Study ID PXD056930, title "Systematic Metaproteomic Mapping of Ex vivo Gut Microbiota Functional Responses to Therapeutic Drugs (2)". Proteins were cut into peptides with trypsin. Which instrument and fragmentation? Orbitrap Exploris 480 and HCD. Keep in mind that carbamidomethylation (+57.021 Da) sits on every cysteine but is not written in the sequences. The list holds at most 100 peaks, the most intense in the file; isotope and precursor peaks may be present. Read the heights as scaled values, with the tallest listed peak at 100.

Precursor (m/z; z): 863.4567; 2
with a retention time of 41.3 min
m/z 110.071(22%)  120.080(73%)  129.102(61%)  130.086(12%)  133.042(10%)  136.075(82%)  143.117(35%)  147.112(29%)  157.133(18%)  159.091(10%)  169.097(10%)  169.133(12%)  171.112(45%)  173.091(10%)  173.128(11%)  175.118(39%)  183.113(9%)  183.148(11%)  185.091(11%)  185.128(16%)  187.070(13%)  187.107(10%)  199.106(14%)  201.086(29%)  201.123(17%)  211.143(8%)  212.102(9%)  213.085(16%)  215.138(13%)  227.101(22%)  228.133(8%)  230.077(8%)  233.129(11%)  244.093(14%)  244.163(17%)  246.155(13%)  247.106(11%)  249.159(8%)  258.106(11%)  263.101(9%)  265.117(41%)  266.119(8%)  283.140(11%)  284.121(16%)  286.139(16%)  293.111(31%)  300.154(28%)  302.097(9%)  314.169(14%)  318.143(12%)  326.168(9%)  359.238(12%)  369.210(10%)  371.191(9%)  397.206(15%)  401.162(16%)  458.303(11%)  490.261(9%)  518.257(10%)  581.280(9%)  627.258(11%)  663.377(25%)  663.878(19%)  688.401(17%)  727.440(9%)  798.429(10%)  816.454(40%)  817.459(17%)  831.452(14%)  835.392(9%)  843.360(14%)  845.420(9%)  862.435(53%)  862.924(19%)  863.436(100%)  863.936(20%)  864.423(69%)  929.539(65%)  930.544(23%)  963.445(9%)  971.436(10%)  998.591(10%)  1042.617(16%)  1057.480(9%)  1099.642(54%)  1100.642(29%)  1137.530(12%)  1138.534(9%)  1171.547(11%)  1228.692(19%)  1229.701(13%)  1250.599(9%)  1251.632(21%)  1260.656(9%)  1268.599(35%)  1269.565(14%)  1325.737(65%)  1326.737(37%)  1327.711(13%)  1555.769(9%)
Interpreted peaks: 175.118 y1 +R, 246.155 y2 +A, 359.238 y3 +I, 458.303 y4 +V, 688.401 y6 +TE, 816.454 y7 +Q, 929.539 y8 +L, 1042.617 y9 +L, 1099.642 y10 +G, 1228.692 y11 +E, 1325.737 y12 +P, 663.377 y12(2+), 1555.769 y14 +DD, 171.112 b2 +VA, 286.139 b3 +D, 401.162 b4 +D, 627.258 b6 +PE, 1268.599 b12, 1250.599 b12-H2O, 143.117 a2, 284.121 int(PEG), 300.154 int(EGL), 302.097 int(ADD), 397.206 int(PEGL), 663.878 y12(2+) M+1, 817.459 y7 M+1, 930.544 y8 M+1, 1100.642 y10 M+1, 1229.701 y11 M+1, 1326.737 y12 M+1
Best hit: VADDPEGLLQTEVIAR (99%)
Molecular formula: C74H124N20O27
Calculated monoisotopic mass: 1724.8945 Da
Error: +2.5 ppm
Backbone bonds with an ion: 13 of 15
Residues the ladder does not order: V1-A2, T11-E12